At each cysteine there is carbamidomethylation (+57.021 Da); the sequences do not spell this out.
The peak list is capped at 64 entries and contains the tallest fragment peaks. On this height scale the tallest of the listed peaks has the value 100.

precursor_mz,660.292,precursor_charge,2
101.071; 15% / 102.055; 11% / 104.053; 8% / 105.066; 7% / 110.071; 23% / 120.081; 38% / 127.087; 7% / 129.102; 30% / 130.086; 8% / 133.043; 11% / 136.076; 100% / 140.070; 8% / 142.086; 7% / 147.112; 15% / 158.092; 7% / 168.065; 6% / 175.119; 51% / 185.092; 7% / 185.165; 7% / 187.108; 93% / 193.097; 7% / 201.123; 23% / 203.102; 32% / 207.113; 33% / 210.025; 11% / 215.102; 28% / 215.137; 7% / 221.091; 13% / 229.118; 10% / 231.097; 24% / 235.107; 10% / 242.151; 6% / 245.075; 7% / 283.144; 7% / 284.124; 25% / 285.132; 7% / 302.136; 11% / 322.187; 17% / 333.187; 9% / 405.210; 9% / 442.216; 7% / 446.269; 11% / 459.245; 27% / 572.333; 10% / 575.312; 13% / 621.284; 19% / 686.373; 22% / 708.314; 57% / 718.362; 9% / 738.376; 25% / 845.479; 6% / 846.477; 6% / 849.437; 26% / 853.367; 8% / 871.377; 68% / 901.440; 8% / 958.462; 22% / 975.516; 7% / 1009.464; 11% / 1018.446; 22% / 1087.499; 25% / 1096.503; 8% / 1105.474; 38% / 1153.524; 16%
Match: DVSFYSSETER
Estimated confidence: 0.99
Chemical formula: C56H82N14O23
Calculated monoisotopic mass: 1318.5677 Da
Matched intensity: 51%
Bonds covered: 7 of 10
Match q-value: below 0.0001
Identified fragments:
imm E	102.06
imm F	120.08
imm Y	136.08
y1-NH3	158.09
y1	175.12
a2	187.11
internal SF-CO	207.11
b2	215.10
internal SF	235.11
b3-H2O	284.12
b3	302.14
y3	405.21
y5	621.28
y6	708.31
y7-H2O	853.37
y7	871.38
y8	1018.45
y9	1105.47
Likely interfering peptide: TEEGYYEITGR [z=2] - b2 231.10, y3 333.19, y4 446.27, y5 575.31, y6 738.38, y7 901.44, y8 958.46, y9 1087.50

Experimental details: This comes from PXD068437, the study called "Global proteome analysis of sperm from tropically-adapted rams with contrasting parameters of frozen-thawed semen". Sample from Ovis aries. Experimental condition: strain: hair sheep. Proteins were subjected to digestion with trypsin. Instrument | Q Exactive Plus.